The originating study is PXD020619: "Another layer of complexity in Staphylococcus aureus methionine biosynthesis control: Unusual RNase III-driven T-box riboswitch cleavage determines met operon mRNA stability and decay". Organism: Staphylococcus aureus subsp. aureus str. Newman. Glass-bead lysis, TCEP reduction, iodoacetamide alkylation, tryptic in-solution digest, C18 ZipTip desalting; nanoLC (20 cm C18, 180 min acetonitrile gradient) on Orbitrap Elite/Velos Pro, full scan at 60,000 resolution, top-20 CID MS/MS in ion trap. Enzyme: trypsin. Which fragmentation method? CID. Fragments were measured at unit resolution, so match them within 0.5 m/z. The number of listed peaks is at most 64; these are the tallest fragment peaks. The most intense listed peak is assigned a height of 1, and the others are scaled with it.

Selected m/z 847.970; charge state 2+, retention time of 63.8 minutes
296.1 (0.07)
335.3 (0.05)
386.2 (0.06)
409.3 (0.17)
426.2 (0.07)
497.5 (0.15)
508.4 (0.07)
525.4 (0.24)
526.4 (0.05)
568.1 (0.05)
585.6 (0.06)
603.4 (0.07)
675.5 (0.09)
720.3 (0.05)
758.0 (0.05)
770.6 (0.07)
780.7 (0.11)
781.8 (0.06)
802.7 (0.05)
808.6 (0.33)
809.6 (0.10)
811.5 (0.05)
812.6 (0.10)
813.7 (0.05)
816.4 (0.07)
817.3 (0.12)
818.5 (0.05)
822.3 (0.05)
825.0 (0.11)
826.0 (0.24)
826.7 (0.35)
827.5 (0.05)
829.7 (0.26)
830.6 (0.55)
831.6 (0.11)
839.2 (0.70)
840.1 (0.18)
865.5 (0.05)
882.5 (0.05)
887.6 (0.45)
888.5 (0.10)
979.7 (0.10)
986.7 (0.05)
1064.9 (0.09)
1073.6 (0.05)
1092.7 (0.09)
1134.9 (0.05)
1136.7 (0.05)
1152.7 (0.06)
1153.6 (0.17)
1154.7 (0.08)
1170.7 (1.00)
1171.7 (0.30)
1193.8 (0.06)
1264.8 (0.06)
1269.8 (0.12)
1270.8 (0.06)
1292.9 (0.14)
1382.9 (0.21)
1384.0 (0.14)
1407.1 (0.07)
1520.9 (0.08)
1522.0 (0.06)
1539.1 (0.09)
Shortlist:
* [Carbamidomethyl]-VRLVPGEGNITVNNR (85%)
Modified residues: carbamidomethylation on the N-terminus
Molecular formula: C71H123N25O23
Bonds covered: 11 of 14
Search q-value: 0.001
Protein's organism: Staphylococcus aureus
What each peak is: y3-NH3 at 386.2; b3-NH3 at 409.3; a4 at 497.5; b4-NH3 at 508.4; b4 at 525.4; b4 M+1 at 526.4; y5 at 603.4; b7 at 808.6; b7 M+1 at 809.6; y7-H2O at 812.6; y7-H2O M+1 at 813.7; y7 at 830.6; y7 M+1 at 831.6; precursor-H2O++ at 839.2; b8 at 865.5; y8 at 887.6; y8 M+1 at 888.5; b9 at 979.7; y10 at 1073.6; b10 at 1092.7; y11-H2O at 1152.7; y11-NH3 at 1153.6; y11-NH3 M+1 at 1154.7; y11 at 1170.7; y11 M+1 at 1171.7; b11 at 1193.8; a12 at 1264.8; y12 at 1269.8; y12 M+1 at 1270.8; b12 at 1292.9; y13 at 1382.9; y13 M+1 at 1384.0; y14 at 1539.1